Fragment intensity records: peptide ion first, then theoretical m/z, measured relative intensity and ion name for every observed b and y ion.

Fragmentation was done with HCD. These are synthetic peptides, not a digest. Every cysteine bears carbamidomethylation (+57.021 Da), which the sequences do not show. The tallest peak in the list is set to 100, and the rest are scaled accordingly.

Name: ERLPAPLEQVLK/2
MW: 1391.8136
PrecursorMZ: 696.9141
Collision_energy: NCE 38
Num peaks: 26
147.1128 59 y1
260.1969 55 y2
286.1510 20 b2
332.6925 38 b6^2
359.2653 12 y3
389.2345 16 b7^2
399.2350 13 b3
453.7558 30 b8^2
487.3239 7 y4
496.2878 3 b4
517.7851 14 b9^2
567.3193 97 b10^2
567.3250 97 b5
616.3665 5 y5
632.3928 5 y11^2
664.3777 4 b6
729.4505 1 y6
777.4617 59 b7
826.5033 13 y7
897.5404 2 y8
906.5043 100 b8
994.5931 9 y9
1034.5629 90 b9
1107.6772 3 y10
1133.6313 33 b10
1246.7155 11 b11

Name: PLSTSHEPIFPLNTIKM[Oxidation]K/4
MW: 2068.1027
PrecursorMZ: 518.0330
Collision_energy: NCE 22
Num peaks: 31
211.1441 21 b2
294.1482 2 y2
312.1610 20 b6^2
318.6911 2 y5^2
375.7126 2 y6^2
376.6823 100 b7^2
407.5739 1 y10^3
422.2432 3 y3
425.2087 4 b8^2
439.9248 56 y11^3
480.7810 15 y8^2
481.7507 10 b9^2
482.9390 2 y12^3
528.6253 2 y13^3
535.3272 4 y4
554.3152 15 y9^2
555.2849 24 b10^2
557.6360 3 y14^3
591.3185 6 y15^3
603.8113 4 b11^2
610.8572 4 y10^2
620.3292 81 y16^3
623.3148 6 b6
636.3749 4 y5
658.0239 24 y17^3
659.3836 85 y11^2
723.9049 5 y12^2
750.4178 9 y6
752.3574 15 b7
960.5547 3 y8
1109.5626 2 b10

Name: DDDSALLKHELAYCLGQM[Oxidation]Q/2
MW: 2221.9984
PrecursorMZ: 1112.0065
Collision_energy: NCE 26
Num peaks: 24
147.0764 18 y1
294.1118 100 y2
422.1704 18 y3
433.1201 6 b4
479.1919 49 y4
504.1573 18 b5
592.2759 32 y5
617.2413 34 b6
730.3254 15 b7
752.3066 44 y6
858.4203 5 b8
872.9142 4 b15^2
915.3699 24 y7
939.4661 5 y16^2
965.4542 16 b17^2
986.4070 7 y8
1038.9719 8 b18^2
1099.4911 4 y9
1124.5219 15 b10
1237.6060 18 b11
1308.6431 15 b12
1365.5925 5 y11
1471.7063 9 b13
1493.6875 4 y12

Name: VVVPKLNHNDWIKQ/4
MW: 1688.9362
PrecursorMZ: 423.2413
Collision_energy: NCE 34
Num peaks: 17
147.0764 92 y1
199.1441 69 b2
275.1714 100 y2
298.2125 3 b3
388.2554 15 y3
464.9176 26 y11^3
470.7354 3 y7^2
527.7569 4 y8^2
574.3348 13 y4
584.2989 14 y9^2
648.3464 17 y10^2
689.3617 10 y5
696.8727 30 y11^2
803.4046 8 y6
940.4636 7 y7
1054.5065 7 y8
1167.5906 5 y9